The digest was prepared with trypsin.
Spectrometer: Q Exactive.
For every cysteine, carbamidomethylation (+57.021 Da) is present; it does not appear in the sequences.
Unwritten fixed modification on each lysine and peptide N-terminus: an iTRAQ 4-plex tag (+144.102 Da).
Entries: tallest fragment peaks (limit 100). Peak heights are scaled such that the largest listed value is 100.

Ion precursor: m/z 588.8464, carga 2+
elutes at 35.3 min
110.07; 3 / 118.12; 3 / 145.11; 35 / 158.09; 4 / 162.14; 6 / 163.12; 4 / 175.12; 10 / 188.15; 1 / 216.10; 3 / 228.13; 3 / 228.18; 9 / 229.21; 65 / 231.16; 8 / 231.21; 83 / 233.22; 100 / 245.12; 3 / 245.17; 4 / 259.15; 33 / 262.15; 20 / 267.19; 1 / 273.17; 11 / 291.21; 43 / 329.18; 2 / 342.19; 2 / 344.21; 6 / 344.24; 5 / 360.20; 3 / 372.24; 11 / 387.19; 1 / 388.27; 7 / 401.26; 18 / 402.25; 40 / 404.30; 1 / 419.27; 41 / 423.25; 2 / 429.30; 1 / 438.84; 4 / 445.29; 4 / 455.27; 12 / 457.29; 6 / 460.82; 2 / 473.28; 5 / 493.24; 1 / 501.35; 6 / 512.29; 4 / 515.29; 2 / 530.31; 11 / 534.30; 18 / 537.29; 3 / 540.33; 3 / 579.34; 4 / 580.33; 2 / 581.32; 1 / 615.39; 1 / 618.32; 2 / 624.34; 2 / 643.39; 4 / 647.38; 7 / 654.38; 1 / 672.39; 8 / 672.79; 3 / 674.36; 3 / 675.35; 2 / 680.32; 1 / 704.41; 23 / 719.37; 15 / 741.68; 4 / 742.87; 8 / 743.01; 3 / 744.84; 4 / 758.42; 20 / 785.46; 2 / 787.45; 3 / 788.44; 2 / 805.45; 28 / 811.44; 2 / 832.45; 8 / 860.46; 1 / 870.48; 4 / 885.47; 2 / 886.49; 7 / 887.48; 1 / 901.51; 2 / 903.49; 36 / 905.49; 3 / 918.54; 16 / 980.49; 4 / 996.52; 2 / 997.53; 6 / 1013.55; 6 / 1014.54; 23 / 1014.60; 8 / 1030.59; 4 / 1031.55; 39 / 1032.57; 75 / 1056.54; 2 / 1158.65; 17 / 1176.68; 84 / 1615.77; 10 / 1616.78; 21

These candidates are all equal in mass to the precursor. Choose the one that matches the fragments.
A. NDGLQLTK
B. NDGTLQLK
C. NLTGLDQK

NLTGLDQK (C).

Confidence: high, 99%
Fragment assignments:
145.11 tag ion
231.16 a1+
259.15 b1+
291.21 y1+
344.24 a2+
372.24 b2+
387.19 internal-TGLD
401.26 y2-H2O+
402.25 y2-NH3+
419.27 y2+
445.29 a3+
455.27 b3-H2O+
473.28 b3+
512.29 b4-H2O+
530.31 b4+
534.30 y3+
580.33 precursor-NH3++
615.39 a5+
643.39 b5+
647.38 y4+
704.41 y5+
758.42 b6+
787.45 y6-H2O+
805.45 y6+
901.51 y7-NH3+
918.54 y7+
1176.68 precursor+